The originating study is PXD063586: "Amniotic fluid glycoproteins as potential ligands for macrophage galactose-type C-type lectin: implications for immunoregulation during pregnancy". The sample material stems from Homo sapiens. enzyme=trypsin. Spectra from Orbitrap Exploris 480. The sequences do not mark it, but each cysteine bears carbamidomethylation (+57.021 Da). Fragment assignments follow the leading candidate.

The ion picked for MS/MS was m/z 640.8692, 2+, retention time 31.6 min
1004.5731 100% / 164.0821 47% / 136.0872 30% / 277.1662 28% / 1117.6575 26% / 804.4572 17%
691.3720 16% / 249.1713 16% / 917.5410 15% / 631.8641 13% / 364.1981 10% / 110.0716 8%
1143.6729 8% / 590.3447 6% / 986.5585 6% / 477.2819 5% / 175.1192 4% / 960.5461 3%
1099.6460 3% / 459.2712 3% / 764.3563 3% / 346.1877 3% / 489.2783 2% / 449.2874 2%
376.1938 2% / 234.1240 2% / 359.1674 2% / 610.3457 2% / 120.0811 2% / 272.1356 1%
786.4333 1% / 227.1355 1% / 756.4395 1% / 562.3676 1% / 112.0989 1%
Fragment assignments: 175.1192 is y1, 376.1938 is y3, 489.2783 is y4, 691.3720 is y6, 346.1877 is y6(2+), 804.4572 is y7, 917.5410 is y8, 459.2712 is y8(2+), 1004.5731 is y9, 1117.6575 is y10, 164.0821 is b1, 277.1662 is b2, 364.1981 is b3, 477.2819 is b4, 272.1356 is y2-17, 359.1674 is y3-17, 986.5585 is y9-18, 1099.6460 is y10-18, 136.0872 is a1, 249.1713 is a2, 449.2874 is a4, 631.8641 is p-18(2+), 110.0716 is imm(H)
Possible peptides:
  (+26)-HLSLLTTLSNR (85%)
  anything else (15%)
Precursor mass error: -0.8 ppm; Bonds covered: 8 of 10; Observed mass: 1279.724 Da